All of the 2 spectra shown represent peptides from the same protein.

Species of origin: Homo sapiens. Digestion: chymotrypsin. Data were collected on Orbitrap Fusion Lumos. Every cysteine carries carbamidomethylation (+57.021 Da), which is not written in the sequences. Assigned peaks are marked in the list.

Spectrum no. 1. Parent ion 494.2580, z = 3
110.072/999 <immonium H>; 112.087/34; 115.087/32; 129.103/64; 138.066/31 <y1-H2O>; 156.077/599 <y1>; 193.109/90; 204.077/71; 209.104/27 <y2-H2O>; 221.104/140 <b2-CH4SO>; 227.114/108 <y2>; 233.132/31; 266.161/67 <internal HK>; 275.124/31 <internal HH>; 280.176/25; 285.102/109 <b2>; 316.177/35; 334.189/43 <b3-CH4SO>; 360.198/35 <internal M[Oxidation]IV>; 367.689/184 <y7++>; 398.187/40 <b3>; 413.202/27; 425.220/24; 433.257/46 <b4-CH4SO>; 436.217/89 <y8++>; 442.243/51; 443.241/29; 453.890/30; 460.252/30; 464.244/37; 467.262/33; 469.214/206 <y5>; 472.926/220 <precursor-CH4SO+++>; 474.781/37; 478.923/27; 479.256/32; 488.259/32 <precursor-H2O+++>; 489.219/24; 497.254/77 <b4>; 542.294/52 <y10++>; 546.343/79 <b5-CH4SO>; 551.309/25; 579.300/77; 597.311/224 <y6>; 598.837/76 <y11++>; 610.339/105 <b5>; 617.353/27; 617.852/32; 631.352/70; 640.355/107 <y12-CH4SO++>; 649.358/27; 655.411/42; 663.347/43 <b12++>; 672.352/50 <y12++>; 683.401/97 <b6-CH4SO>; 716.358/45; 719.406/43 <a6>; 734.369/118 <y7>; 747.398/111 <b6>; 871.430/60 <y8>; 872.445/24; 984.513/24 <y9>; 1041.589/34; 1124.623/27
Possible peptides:
1. HM[Oxidation]IVIHHKGGQAH: 98%

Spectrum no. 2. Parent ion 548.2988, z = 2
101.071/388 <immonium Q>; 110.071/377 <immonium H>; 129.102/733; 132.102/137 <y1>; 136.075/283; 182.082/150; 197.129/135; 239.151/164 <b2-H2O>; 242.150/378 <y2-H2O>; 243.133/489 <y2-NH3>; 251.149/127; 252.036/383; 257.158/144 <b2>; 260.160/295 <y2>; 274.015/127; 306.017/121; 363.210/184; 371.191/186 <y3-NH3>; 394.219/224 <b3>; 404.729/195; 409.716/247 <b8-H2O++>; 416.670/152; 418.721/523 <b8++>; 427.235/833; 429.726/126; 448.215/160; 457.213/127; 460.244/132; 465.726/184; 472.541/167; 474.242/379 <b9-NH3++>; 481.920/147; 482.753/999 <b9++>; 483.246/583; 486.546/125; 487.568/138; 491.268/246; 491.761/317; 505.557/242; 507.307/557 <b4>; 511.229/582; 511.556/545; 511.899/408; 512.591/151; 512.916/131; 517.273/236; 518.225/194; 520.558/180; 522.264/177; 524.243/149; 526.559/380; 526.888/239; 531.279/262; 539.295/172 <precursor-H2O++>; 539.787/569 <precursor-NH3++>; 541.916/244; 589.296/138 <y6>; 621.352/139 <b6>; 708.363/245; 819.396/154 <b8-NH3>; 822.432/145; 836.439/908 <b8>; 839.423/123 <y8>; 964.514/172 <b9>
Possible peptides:
1. KQHLGGSQQL: 99%

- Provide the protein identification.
  Semenogelin-2 (SEMG2, Q02383).

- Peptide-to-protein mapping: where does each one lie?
  KQHLGGSQQL (97-106), HMIVIHHKGGQAH (124-136).

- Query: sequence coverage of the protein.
  Sequence coverage: 23/582 residues, 4%.